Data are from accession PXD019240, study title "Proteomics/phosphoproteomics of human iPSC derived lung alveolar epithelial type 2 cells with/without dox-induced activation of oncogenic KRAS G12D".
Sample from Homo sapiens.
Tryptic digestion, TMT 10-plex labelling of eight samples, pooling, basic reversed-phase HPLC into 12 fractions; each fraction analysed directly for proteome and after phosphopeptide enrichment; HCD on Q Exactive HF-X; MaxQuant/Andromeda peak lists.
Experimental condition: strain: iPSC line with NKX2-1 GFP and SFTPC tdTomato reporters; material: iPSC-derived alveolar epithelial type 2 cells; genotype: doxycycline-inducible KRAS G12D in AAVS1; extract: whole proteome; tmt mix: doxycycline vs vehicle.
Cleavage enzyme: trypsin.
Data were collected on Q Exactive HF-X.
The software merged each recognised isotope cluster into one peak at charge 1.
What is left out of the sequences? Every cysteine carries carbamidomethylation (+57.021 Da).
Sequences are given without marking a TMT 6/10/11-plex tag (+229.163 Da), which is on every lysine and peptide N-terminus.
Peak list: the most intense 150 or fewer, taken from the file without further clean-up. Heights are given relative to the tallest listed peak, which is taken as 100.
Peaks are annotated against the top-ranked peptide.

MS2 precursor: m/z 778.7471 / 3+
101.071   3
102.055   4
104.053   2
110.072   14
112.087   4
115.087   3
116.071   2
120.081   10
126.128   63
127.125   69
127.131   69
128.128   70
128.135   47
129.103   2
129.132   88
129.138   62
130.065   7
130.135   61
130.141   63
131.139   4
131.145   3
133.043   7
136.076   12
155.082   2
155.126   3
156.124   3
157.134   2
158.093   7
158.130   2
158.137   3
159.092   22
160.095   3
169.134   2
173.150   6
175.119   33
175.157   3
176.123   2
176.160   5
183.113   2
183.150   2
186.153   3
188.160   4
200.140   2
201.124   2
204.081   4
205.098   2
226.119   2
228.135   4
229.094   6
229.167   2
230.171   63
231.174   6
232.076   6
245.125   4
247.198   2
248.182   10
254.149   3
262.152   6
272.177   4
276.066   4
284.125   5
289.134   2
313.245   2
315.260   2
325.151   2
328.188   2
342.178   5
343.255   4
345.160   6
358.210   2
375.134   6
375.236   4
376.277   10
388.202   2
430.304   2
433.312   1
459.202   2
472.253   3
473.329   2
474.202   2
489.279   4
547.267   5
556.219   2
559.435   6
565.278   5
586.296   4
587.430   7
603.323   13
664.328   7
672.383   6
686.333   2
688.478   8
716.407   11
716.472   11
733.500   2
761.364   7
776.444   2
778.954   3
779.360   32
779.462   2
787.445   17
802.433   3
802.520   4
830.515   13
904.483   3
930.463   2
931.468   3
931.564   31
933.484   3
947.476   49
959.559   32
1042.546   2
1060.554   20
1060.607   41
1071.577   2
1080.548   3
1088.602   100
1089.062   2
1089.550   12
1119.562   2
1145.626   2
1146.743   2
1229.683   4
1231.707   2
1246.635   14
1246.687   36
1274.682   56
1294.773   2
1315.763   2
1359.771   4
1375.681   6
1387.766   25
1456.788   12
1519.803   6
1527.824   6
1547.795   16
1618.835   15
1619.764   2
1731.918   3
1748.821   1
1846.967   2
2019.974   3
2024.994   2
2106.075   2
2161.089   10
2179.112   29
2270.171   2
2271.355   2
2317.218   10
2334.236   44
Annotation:
* 175.12 = y1 +R
* 262.15 = y2 +S
* 375.24 = y3 +I
* 489.28 = y4 +N
* 603.32 = y5 +N
* 716.41 = y6 +I
* 787.45 = y7 +A
* 947.48 = y8 +C
* 1060.55 = y9 +I
* 1246.64 = y10 +W
* 1375.68 = y11 +E
* 587.43 = b1 +K
* 716.47 = b2 +E
* 830.52 = b3 +N
* 959.56 = b4 +E
* 1088.60 = b5 +E
* 1274.68 = b6 +W
* 1387.77 = b7 +I
* 1547.80 = b8 +C
* 1618.84 = b9 +A
* 1731.92 = b10 +I
* 158.09 = y1-17
* 245.13 = y2-17
* 358.21 = y3-17
* 472.25 = y4-17
* 586.30 = y5-17
* 1042.55 = y9-18
* 1071.58 = b5-17
* 559.44 = a1
* 688.48 = a2
* 802.52 = a3
* 931.56 = a4
* 1060.61 = a5
* 1246.69 = a6
* 1359.77 = a7
* 1519.80 = a8
* 2334.24 = precursor
* 183.11 = int(IS-18)
* 200.14 = int(IN-28)
* 201.12 = int(IS)
* 204.08 = int(CA-28)
* 228.14 = int(IN)
* 229.09 = int(NN)
* 232.08 = int(CA)
* 342.18 = int(INN)
* 345.16 = int(ICA)
* 459.20 = int(CAIN)
* 102.06 = immonium E
* 112.09 = immonium R-17
* 133.04 = immonium C(cam)
* 159.09 = immonium W
* 230.17 = intact tag
* 126.13 = reporter ion
* 127.13 = reporter ion
* 127.13 = reporter ion
* 128.13 = reporter ion
* 128.14 = reporter ion
* 129.13 = reporter ion
* 129.14 = reporter ion
* 130.14 = reporter ion
* 130.14 = reporter ion
* 131.14 = reporter ion
* 131.15 = reporter ion
* 160.10 = immonium W+i
* 176.12 = y1+i
* 231.17 = intact tag+i
Matches: {"KENEEWICAINNISR": "99%"}
PTMs: only the fixed ones
Molecular formula: C95[13C]8H166N26[15N]2O31S
Monoisotopic mass: 2333.2204 Da
Share of listed intensity explained: 79%
Cleavages seen: 14 of 14
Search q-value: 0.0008
Protein: DCC-interacting protein 13-beta (APPL2, Q8NEU8)
Precursor neutral mass: 2333.219 Da